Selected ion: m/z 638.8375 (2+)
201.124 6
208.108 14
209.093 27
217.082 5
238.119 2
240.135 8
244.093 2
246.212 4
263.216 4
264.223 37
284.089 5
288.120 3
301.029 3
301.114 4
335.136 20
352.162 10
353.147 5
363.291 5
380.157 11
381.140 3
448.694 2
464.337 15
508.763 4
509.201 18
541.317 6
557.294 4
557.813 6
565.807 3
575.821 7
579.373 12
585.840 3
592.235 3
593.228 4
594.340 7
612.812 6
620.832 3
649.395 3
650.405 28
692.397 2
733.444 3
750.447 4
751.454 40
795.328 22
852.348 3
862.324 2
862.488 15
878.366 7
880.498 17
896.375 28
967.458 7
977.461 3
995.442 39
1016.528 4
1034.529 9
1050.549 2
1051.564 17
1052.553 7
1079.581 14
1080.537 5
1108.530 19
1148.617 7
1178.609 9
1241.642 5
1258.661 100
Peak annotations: y(2) +LK[Label:2H(4)] at 264.223 | y(3) +V at 363.291 | y(4) +T at 464.337 | y(5) +D at 579.373 | y(6) +A at 650.405 | y(7) +T at 751.454 | y(8) +E at 880.498 | y(10) +GN at 1051.564 | y(11) +P at 1148.617 | y(2)-H2O at 246.212 | y(7)-H2O at 733.444 | y(8)-H2O at 862.488 | y(10)-NH3 at 1034.529 | y(11)-H2O++ at 565.807 | b(2)-H2O at 208.108 | b(2)-NH3 at 209.093 | b(4)-NH3 at 380.157 | b(5)-NH3 at 509.201 | b(8)-H2O at 795.328 | b(9)-H2O at 896.375 | b(10)-H2O at 995.442 | b(11)-H2O at 1108.530 | internal TV at 201.124 | internal DT at 217.082 | internal NE at 244.093 | internal TAD at 288.120 | internal GNE at 301.114
Top candidate: QPGNETADTVLK[Label:2H(4)], 99%
Mods: a SILAC label on K12
Monoisotopic mass: 1275.6609 Da
Precursor error: -0.3 ppm
Matched intensity: 58%
Cleavages seen: 9 of 11
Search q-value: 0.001
Protein: Prefoldin subunit 3 (VBP1, P61758)
Position in protein: 40-51
Organism: Homo sapiens
Measured neutral mass: 1275.660 Da

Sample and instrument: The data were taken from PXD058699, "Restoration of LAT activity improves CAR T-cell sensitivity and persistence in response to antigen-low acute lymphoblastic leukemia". Sample organism: Homo sapiens. Protein cleavage by trypsin. Note that the instrument was Q Exactive HF-X. These are deconvoluted peaks, so an ion of higher charge, the precursor included, can appear at its 1+ m/z.